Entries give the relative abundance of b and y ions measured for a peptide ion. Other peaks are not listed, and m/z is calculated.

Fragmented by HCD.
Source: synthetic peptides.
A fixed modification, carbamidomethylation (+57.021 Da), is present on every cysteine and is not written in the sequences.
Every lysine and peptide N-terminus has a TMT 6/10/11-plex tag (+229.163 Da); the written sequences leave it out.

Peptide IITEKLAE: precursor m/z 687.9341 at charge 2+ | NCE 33
219.098 1 y2+
343.254 80 b1+
456.338 37 b2+
522.347 43 b5++
557.386 10 b3+
578.889 73 b6++
614.407 100 b7++
686.429 18 b4+
689.440 22 y4+
818.482 9 y5+
919.530 28 y6+
1032.614 43 y7+

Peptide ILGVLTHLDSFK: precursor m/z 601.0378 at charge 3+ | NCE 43
343.254 39 b1+
376.276 53 y1+
456.338 22 b2+
482.313 9 b7++
488.277 11 y6++
513.360 69 b3+
523.344 23 y2+
538.855 1 b8++
596.369 7 b9++
610.376 69 y3+
612.428 100 b4+
725.403 61 y4+
725.512 52 b5+
826.560 42 b6+
838.487 38 y5+
975.546 5 y6+
1076.594 2 y7+

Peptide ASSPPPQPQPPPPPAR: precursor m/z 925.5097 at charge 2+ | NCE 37
175.119 13 y1+
301.207 36 b1+
343.209 4 y3+
388.239 49 b2+
440.262 14 y4+
475.271 100 b3+
478.769 3 y9++
537.314 23 y5+
572.324 7 b4+
591.325 3 y11++
634.367 23 y6+
639.851 57 y12++
669.377 3 b5+
688.378 39 y13++
731.420 79 y7+
731.894 1 y14++
859.478 4 y8+
894.488 36 b7+
956.531 67 y9+
991.541 2 b8+
1084.590 5 y10+
1119.600 26 b9+
1181.643 43 y11+
1216.652 2 b10+
1278.695 60 y12+
1375.748 82 y13+
1462.780 15 y14+
1549.812 20 y15+
1675.901 2 b15+

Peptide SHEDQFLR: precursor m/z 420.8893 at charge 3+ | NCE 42
175.119 76 y1+
227.634 30 b2++
288.203 29 y2+
292.156 13 b3++
317.202 100 b1+
349.669 25 b4++
413.698 4 b5++
435.271 25 y3+
454.261 67 b2+
563.330 25 y4+
583.304 6 b3+
678.357 12 y5+
698.331 13 b4+
807.400 5 y6+

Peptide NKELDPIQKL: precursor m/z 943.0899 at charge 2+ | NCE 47
344.213 66 b1+
489.360 56 y2+
529.816 45 b5++
578.342 5 b6++
617.418 40 y3+
701.471 53 b2+
730.502 11 y4+
827.555 64 y5+
830.514 85 b3+
942.582 9 y6+
943.598 20 b4+
1058.625 100 b5+
1155.677 4 b6+
1268.761 6 b7+

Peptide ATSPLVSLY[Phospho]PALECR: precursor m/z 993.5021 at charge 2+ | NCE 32
175.119 49 y1+
301.207 62 b1+
335.150 70 y2+
402.255 57 b2+
464.192 25 y3+
489.287 100 b3+
577.276 13 y4+
699.424 50 b5+
745.366 42 y6+
798.492 74 b6+
885.524 24 b7+
988.396 18 y7+
998.608 20 b8+
1101.480 9 y8+
1188.512 47 y9+
1241.638 28 b9+
1287.580 14 y10+
1497.717 31 y12+
1584.749 12 y13+
1651.855 12 b13+
1685.797 7 y14+